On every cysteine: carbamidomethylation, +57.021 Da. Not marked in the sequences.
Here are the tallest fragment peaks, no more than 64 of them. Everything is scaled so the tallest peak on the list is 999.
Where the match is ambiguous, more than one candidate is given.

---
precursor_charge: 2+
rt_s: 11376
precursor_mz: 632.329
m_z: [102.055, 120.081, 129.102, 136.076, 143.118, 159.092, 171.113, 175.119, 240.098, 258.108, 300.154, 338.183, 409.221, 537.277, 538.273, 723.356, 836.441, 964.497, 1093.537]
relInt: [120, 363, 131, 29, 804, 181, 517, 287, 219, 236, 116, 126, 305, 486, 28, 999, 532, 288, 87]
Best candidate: GLEQLWQAYR
Confidence: 0.99
Not ruled out: none in contention
Modifications: none; Formula: C58H86N16O16; Backbone bonds with an ion: 8 of 9; Protein match: Glutathione peroxidase (gpx, Q88LQ5); Position in protein: 45-54; Species: Pseudomonas putida; Observed mass: 1262.643 Da
Ion assignments: {"immonium E": 102.055, "immonium Y": 136.076, "a2": 143.118, "immonium W": 159.092, "b2": 171.113, "y1": 175.119, "int(EQ-H2O)": 240.098, "int(EQ)": 258.108, "b3": 300.154, "y2": 338.183, "y3": 409.221, "y4": 537.277, "y8-H2O^2": 538.273, "y5": 723.356, "y6": 836.441, "y7": 964.497, "y8": 1093.537}

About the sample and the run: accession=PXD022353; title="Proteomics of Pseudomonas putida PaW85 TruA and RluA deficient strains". Source organism: Pseudomonas putida KT2440. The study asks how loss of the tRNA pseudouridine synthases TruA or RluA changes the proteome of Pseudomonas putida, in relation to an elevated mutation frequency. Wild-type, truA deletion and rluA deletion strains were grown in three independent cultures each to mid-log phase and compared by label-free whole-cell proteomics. Sample details: strain: PaW85 (KT2440 isogenic); material: whole cells; genotype: rluA deletion; medium: M9 glucose + casamino acids; time: mid-log phase. Proteins were subjected to digestion with trypsin. The instrument was LTQ Orbitrap XL.